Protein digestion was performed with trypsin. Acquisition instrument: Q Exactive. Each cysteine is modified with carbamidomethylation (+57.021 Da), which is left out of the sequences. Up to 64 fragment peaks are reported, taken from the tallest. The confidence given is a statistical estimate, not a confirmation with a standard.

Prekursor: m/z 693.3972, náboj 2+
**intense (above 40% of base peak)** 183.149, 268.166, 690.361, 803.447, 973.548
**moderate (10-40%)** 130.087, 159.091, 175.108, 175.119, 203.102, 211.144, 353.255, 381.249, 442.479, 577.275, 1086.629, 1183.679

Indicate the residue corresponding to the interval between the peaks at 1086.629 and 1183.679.
The gap comes to 97.050. The residue that fits is proline (P), residue mass 97.053.

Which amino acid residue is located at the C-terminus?
That is arginine (R).

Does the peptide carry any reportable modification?
Negative.

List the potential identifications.
TTPIGLIISPSMR
Reliability: confident

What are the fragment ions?
ion	m/z
y1 +R	175.119
y5	577.275
y6 +I	690.361
y7 +I	803.447
y9 +GL	973.548
y10 +I	1086.629
y11 +P	1183.679
b2 +TT	203.102
a2	175.108
int(PI-CO)	183.149
int(PI)	211.144
int(PIG)	268.166
int(PIGL)	381.249

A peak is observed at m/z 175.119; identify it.
m/z 175.119 is due to y1, that is, the last residue (R), charge 1+.

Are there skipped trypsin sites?
There are none.

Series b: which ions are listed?
b2.